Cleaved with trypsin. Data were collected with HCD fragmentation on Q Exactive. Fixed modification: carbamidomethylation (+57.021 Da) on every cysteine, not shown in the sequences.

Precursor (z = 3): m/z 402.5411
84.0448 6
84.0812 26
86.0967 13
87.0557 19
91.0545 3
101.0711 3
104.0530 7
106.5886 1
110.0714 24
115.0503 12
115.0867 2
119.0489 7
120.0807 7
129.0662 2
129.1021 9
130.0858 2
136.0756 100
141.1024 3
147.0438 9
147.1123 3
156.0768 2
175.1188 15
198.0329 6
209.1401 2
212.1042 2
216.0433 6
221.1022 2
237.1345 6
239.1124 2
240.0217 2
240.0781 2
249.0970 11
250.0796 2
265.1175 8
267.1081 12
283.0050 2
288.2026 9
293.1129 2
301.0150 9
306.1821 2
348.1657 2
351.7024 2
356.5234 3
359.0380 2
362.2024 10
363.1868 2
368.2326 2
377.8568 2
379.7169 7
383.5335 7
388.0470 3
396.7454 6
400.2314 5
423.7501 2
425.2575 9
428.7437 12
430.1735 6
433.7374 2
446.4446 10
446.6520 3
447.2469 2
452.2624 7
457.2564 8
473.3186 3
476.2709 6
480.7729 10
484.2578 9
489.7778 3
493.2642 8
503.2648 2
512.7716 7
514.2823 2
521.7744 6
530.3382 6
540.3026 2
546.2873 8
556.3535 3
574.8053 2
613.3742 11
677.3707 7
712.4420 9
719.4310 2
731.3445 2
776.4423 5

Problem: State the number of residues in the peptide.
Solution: The peptide is 8 residues long.

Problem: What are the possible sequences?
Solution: YEHVM[Oxidation]K[GG]LR, 99%

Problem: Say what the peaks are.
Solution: immonium Y at 136.0756 | immonium H at 110.0714 | y1 at 175.1188 | immonium L/I at 86.0967 | y4-CH4SO at 613.3742 | y6-CH4SO++ at 425.2575 | y5-CH4SO at 712.4420 | y2 at 288.2026 | y6++ at 457.2564 | a2 at 265.1175 | immonium M at 104.0530 | y4 at 677.3707 | y7-H2O++ at 512.7716 | b3 at 430.1735 | immonium E-H2O at 84.0448 | y7++ at 521.7744 | y3 at 530.3382 | y5 at 776.4423 | y7-CH4SO++ at 489.7778 | M[Oxidation]K[GG]L internal at 503.2648 | b2 at 293.1129

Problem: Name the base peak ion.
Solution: The m/z 136.0756 peak is immonium Y, meaning the immonium ion of tyrosine.